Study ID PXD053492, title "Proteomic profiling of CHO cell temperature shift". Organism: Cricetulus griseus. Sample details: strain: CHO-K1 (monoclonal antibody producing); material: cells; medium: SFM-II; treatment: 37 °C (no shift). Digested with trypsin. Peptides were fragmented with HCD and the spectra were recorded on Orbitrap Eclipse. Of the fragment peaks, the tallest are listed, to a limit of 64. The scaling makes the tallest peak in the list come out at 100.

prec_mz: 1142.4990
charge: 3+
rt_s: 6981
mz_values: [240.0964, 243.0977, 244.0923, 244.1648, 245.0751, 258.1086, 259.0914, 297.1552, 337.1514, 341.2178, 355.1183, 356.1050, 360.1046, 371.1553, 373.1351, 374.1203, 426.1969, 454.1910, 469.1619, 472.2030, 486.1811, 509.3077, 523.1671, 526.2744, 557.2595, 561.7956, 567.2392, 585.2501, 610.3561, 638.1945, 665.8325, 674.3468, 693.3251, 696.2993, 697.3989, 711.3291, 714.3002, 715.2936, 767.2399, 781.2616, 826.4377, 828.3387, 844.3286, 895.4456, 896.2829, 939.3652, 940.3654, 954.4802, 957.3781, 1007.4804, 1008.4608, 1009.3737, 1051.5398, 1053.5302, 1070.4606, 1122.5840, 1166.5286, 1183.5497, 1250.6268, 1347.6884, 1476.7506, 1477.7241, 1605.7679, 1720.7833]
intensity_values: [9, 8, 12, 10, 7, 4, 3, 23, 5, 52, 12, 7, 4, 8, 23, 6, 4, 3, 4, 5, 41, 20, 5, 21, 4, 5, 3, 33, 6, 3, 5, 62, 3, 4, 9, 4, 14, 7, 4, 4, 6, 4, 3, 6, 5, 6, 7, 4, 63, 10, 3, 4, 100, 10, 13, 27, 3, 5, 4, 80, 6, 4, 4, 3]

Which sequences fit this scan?
- [Acetyl]-AEQDVENELLDYDEDEEPQAPQESTPAPPK (near certain, 99%)

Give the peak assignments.
240.10: int EQ-H2O
243.10: b2
244.09: int QD
244.16: y2
245.08: int DE
258.11: int EQ
259.09: int EE
297.16: int PQA
341.22: y3
360.10: int DED
371.16: b3
373.14: int EQD
374.12: int EDE
426.20: int EPQA
469.16: b4-NH3
472.20: int EQDV
486.18: b4
509.31: y5
523.17: int DYDE
526.27: y10 2+
557.26: a5
561.80: y11 2+
567.24: b5-H2O
585.25: b5
610.36: y6
665.83: y13-NH3 2+
674.35: y13 2+
714.30: b6
826.44: y8
828.34: b7
939.37: b8-H2O
940.37: b8-NH3
954.48: y9
957.38: b8
1051.54: y10
1070.46: b9
1122.58: y11
1166.53: b10-NH3
1183.55: b10
1250.63: y12
1347.69: y13
1476.75: y14
1605.77: y15
1720.78: y16

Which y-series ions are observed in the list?
y2, y3, y5, y6, y8, y9, y10, y11, y12, y13, y14, y15 and y16.

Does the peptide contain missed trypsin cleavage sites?
None.

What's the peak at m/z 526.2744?
The signal at m/z 526.2744 corresponds to y10 2+, namely the last 10 residues (PQESTPAPPK), charge 2+.